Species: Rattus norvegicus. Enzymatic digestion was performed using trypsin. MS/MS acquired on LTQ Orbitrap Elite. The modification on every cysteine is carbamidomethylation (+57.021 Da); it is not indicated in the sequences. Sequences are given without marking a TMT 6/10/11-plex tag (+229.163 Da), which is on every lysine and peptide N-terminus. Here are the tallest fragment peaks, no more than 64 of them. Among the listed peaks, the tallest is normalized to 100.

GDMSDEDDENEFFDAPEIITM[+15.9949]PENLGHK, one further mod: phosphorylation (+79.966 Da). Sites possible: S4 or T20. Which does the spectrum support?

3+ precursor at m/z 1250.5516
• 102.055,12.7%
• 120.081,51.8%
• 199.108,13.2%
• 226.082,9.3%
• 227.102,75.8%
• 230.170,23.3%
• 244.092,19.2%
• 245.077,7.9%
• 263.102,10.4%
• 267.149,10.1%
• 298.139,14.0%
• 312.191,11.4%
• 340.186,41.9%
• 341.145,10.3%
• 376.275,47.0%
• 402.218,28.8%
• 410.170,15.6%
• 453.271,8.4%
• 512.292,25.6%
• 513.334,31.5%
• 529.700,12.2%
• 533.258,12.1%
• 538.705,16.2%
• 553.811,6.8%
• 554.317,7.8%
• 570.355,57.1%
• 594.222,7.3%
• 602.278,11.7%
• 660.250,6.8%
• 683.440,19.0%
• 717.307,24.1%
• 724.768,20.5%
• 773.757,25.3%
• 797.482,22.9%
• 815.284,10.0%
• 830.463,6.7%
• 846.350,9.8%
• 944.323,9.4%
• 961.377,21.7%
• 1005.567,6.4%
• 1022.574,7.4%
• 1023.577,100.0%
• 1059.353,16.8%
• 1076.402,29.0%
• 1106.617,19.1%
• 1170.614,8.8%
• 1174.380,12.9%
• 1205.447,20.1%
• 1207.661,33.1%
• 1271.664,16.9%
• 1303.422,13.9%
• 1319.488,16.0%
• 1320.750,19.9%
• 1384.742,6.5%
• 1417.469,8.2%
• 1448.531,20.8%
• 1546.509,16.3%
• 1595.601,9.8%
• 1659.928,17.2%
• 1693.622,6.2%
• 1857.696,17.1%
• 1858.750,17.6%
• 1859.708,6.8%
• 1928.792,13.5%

S4 accounts for b7 at 1059.353, y9 at 1271.664 and b11 at 1546.509, which T20 cannot do. The answer is S4, corresponding to GDMS[+79.9663]DEDDENEFFDAPEIITM[+15.9949]PENLGHK.

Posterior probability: 0.99
Labelled peaks:
102.055  imm(E)
120.081  imm(F)
199.108  PE-28 internal
226.082  EN-18 internal
227.102  PE internal
230.170  tag ion
244.092  EN internal
245.077  DE internal
263.102  FD internal
298.139  APE internal
340.186  PEI internal
341.145  PEN internal
376.275  y1
402.218  b2
410.170  FFD internal
453.271  PEII internal
512.292  y7^2
513.334  y2
533.258  b3
554.317  PEIIT internal
570.355  y3
602.278  b4-98
683.440  y4
717.307  b5-98
797.482  y5
815.284  b5
846.350  b6-98
944.323  b6
961.377  b7-98
1005.567  y7-18
1023.577  y7
1059.353  b7
1076.402  b8-98
1106.617  y8-64
1170.614  y8
1174.380  b8
1205.447  b9-98
1207.661  y9-64
1271.664  y9
1303.422  b9
1319.488  b10-98
1320.750  y10-64
1384.742  y10
1417.469  b10
1448.531  b11-98
1546.509  b11
1595.601  b12-98
1659.928  y13-64
1857.696  b14-98